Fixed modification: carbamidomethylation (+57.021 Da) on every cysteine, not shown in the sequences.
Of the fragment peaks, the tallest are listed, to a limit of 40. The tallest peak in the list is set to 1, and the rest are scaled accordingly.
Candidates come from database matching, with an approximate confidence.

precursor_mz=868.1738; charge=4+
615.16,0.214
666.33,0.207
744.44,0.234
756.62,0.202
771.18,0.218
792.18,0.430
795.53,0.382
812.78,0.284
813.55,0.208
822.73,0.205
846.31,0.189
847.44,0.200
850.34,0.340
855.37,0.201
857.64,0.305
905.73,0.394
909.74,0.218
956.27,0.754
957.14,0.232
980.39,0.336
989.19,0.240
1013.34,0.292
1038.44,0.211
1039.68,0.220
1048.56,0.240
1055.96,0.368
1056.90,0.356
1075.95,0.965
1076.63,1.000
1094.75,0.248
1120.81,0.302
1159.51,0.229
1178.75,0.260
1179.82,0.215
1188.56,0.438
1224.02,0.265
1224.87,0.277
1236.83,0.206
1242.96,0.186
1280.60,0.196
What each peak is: {"y5": 666.33, "y6": 795.53, "y13^2+": 812.78, "y15^2+": 905.73, "y16^2+": 956.27, "y18^2+": 1055.96, "y19^2+": 1120.81, "b6": 744.44, "b7": 857.64, "b17^2+": 980.39, "b19^2+": 1094.75, "b20^2+": 1159.51, "b21^2+": 1224.02, "b22^2+": 1280.60}
Putative IDs: {"TPFRELIEQDESITSVLTKEELDECFDPK selected as M+1": "75%", "TPFRELIEQ[Deamidated]DESITSVLTKEELDECFDPK": "5%", "anything else": "20%"}
The 1 Da shift has two readings: isotope or deamidation.
Observed mass: 3468.666 Da (M+1 peak)

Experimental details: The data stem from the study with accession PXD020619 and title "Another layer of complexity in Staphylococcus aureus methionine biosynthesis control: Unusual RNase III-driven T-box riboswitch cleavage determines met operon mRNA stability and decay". This one is from Staphylococcus aureus subsp. aureus str. Newman. The sample: strain: Newman; material: cells; medium: chemically defined medium without methionine; treatment: methionine addition after methionine deprivation; dose: 10 mM methionine; time: 60 min after methionine addition; method: Orbitrap Elite, label-free. Proteolysis was carried out with trypsin. MS/MS fragmentation: CID. MS2 resolution: low (0.5 m/z tolerance).